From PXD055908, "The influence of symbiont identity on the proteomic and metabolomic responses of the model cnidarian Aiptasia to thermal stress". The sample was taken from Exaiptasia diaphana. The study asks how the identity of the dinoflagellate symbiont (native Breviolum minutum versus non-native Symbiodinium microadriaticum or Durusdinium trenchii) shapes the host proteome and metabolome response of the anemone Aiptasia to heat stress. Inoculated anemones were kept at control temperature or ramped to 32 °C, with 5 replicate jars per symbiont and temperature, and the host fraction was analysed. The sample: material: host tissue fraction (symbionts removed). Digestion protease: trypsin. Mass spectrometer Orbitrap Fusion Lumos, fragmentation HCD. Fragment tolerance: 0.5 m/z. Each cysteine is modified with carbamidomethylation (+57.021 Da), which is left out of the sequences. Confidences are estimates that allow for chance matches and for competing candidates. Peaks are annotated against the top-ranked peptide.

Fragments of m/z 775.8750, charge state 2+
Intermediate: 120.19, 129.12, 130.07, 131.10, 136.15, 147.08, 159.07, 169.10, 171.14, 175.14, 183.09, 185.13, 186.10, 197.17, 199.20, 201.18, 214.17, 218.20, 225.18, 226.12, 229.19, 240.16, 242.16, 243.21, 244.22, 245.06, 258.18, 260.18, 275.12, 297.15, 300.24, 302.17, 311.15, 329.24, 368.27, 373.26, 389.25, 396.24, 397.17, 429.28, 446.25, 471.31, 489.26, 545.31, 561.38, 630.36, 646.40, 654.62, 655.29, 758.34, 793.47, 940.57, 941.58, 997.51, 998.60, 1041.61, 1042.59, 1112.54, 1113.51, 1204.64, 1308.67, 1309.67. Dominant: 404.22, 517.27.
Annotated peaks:
147.08  y1 +K
218.20  y2 +A
446.25  y4 +NN
545.31  y5 +V
646.40  y6 +T
793.47  y7 +F
940.57  y8 +F
1041.61  y9 +T
1204.64  y10 +Y
159.07  b2 +TG
260.18  b3 +T
758.34  b7
129.12  y1-18
201.18  y2-17
429.28  y4-17
242.16  b3-18
329.24  b4-18
120.19  imm. F
136.15  imm. Y
1042.59  y9+i
Putative IDs:
1) TGTSYTFFTVNNAK: very high, 99%
Modified residues: none
Formula: C70H103N17O23
Intensity explained: 33%
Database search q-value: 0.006
Protein match: RNA helicase (A0A913XWY2)
Precursor neutral mass: 1549.735 Da